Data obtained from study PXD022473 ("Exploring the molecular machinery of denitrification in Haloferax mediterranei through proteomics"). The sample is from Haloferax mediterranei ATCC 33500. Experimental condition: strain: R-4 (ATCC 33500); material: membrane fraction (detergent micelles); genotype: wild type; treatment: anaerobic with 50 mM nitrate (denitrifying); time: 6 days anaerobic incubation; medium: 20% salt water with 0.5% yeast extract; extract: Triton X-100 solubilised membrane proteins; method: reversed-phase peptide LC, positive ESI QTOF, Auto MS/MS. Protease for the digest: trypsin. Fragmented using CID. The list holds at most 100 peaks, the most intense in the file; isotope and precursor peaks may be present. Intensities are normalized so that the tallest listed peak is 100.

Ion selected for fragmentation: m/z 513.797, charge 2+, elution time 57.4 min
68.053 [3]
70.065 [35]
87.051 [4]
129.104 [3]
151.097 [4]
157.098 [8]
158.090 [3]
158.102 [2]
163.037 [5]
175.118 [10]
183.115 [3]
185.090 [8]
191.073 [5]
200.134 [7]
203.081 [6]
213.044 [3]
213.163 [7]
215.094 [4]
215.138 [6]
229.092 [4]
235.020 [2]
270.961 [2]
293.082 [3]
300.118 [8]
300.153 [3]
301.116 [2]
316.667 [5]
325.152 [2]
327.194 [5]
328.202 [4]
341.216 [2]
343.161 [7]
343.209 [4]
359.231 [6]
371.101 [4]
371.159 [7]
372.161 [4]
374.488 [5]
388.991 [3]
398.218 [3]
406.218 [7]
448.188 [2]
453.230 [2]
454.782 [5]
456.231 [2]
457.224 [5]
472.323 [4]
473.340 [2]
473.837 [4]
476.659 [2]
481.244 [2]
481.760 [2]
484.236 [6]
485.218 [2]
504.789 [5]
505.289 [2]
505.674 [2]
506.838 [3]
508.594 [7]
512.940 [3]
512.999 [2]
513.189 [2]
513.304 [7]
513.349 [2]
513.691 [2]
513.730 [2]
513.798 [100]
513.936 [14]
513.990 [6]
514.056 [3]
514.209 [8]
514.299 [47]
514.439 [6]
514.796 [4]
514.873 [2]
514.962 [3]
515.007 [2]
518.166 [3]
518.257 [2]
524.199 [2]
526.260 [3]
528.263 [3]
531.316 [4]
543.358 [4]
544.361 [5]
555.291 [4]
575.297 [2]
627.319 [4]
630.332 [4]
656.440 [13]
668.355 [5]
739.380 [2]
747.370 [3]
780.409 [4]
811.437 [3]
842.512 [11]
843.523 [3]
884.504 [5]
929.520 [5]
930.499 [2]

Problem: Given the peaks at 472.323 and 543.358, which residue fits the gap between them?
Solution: The interval measures 71.035 and matches alanine (A), residue mass 71.037.

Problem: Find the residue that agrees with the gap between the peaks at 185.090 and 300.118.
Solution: The residue matching the gap of 115.028 is aspartate (D), residue mass 115.027.

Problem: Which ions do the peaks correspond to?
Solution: y1 (175.118) | y4 (472.323) | y5 (543.358) | y6 (656.440) | y8 (842.512) | b2 (185.090) | b3 (300.118) | b4 (371.159) | b5 (484.236) | b7 (668.355) | y1-NH3 (158.090) | a2 (157.098) | a4 (343.161) | precursor-H2O++ (504.789) | precursor++ (513.798) | int(DAI) (300.153) | imm P (70.065) | a2 iso1 (158.102) | precursor-H2O++ iso1 (505.289) | y8 iso1 (843.523)

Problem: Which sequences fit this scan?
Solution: PSDAIALAIR (confident, 99%)

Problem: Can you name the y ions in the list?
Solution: y1, y4, y5, y6 and y8.

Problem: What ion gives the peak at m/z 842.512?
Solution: The peak at m/z 842.512 comes from y8, that is, the last 8 residues (DAIALAIR), charge 1+.

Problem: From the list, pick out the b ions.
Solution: b2, b3, b4, b5 and b7.